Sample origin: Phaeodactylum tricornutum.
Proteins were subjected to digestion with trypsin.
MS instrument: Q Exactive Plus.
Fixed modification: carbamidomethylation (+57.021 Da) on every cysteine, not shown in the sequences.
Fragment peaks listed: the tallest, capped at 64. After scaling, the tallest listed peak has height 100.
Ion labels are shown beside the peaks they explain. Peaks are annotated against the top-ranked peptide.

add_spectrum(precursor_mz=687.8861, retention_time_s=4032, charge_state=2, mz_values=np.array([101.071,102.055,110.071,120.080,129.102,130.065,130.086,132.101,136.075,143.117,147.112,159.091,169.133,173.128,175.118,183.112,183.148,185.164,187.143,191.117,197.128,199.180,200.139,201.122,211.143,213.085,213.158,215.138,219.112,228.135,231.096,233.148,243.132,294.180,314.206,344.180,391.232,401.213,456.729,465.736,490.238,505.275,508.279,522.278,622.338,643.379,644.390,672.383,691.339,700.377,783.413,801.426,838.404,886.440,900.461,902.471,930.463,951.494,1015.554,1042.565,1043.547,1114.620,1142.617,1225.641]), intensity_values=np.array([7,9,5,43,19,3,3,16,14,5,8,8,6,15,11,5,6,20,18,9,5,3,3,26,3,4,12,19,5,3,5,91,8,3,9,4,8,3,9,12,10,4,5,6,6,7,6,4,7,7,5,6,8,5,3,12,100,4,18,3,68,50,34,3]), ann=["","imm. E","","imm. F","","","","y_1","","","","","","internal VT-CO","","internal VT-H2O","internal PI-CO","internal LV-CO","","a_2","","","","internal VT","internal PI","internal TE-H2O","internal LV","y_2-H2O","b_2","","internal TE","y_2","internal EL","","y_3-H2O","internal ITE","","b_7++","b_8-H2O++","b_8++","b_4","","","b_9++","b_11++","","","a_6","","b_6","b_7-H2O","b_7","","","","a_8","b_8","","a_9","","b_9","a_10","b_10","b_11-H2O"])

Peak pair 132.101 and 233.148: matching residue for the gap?
The residue mass of threonine (T) is 101.048, which matches the gap of 101.047.

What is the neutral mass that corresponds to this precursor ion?
1373.758 Da [(m/z − 1.00728) × 2].

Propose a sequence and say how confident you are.
  AFDRPITELVTL [99%]

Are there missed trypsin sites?
It has none.

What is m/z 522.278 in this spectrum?
m/z 522.278 is assigned as b_9++, that is, the first 9 residues (AFDRPITEL), charge 2+.

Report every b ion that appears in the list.
b2, b4, b6, b7, b8, b9, b10 and b11.